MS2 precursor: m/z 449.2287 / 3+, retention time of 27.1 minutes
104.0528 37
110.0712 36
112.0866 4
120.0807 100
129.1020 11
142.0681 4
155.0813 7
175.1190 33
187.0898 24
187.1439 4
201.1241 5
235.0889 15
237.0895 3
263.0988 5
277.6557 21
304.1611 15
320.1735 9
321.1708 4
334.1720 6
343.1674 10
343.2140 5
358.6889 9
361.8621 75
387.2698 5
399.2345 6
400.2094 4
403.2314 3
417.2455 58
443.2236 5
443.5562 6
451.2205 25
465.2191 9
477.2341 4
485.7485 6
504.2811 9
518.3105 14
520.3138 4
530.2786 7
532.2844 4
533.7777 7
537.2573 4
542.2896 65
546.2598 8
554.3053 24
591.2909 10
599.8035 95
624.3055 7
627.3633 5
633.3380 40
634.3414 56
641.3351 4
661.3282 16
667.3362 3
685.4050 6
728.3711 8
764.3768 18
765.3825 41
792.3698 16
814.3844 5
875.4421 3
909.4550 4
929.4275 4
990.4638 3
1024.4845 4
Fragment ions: {"imm. M": 104.0528, "imm. H": 110.0712, "imm. R-NH3": 112.0866, "imm. F": 120.0807, "y1+": 175.1190, "b2+": 263.0988, "y4++": 277.6557, "y2+": 304.1611, "y5-H2O++": 334.1720, "y8+++": 361.8621, "y3-H2O+": 399.2345, "y3+": 417.2455, "p-H2O+++": 443.2236, "p-NH3+++": 443.5562, "b7++": 465.2191, "y7-NH3++": 477.2341, "y7++": 485.7485, "LREM internal": 530.2786, "b4+": 532.2844, "y8-NH3++": 533.7777, "y8++": 542.2896, "y4+": 554.3053, "y9-NH3++": 591.2909, "y9++": 599.8035, "b5+": 661.3282, "y5-H2O+": 667.3362, "b6+": 792.3698, "y6+": 814.3844, "b7+": 929.4275}
Sequences that fit: {"FDLREMHLER": "99%"}
Modified residues: none; Calculated mass: 1344.6609 Da; Precursor mass error: +2.5 ppm; Intensity explained: 64%; Cleavages seen: 9 of 9; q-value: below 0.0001
Another precursor seems to contribute: MMDMLVR (2+, m/z 448.21): y3+ 387.2698, y4+ 518.3105, y5+ 633.3380, y6+ 764.3768

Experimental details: The specimen is from Akkermansia muciniphila ATCC BAA-835. Proteins were digested with trypsin. Instrument: Orbitrap Exploris 480, HCD.